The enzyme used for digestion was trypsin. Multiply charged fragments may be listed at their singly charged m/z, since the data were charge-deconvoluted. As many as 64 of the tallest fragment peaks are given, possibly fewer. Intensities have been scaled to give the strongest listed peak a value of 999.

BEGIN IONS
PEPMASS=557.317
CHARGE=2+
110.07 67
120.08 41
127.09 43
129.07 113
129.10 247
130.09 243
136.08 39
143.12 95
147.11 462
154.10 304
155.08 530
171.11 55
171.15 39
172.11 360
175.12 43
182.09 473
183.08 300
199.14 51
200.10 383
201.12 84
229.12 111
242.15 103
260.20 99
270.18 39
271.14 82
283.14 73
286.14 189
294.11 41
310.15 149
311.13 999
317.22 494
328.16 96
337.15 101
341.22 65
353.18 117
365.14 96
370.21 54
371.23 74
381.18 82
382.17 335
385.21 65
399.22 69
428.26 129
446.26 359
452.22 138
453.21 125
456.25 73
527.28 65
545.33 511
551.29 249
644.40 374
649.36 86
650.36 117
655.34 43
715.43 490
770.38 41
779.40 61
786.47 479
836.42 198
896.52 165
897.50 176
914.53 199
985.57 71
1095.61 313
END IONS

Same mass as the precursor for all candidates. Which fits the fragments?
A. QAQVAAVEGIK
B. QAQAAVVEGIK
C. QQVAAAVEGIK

B, peptide QAQAAVVEGIK. Matched b and y ions: 10 for A, 12 for B and 6 for C.

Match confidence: 99%
Labelled peaks: b3-NH3 = 311.13 | y5 = 545.33 | y3 = 317.22 | y7 = 715.43 | y8 = 786.47 | b2-H2O = 182.09 | y1 = 147.11 | b2 = 200.10 | y6 = 644.40 | a2 = 172.11 | y4 = 446.26 | b4-NH3 = 382.17 | b2-NH3 = 183.08 | b6-H2O = 551.29 | y1-H2O = 129.10 | y1-NH3 = 130.09 | y9 = 914.53 | b9-H2O = 836.42 | internal-VEG = 286.14 | y9-NH3 = 897.50 | y9-H2O = 896.52 | b3-H2O = 310.15 | b5-H2O = 452.22 | b5-NH3 = 453.21 | b7-H2O = 650.36 | internal-VE = 229.12 | internal-AAV = 242.15 | y2 = 260.20 | b3 = 328.16 | internal-AV-CO = 143.12 | internal-VE-CO = 201.12 | internal-AQA = 271.14 | b4-H2O = 381.18 | y10 = 985.57 | internal-AVVE = 399.22 | internal-AAVV = 341.22 | internal-VVEG = 385.21 | b8-H2O = 779.40 | internal-AV = 171.11 | internal-QAAV = 370.21 | internal-VV = 199.14 | internal-AVV = 270.18 | internal-VV-CO = 171.15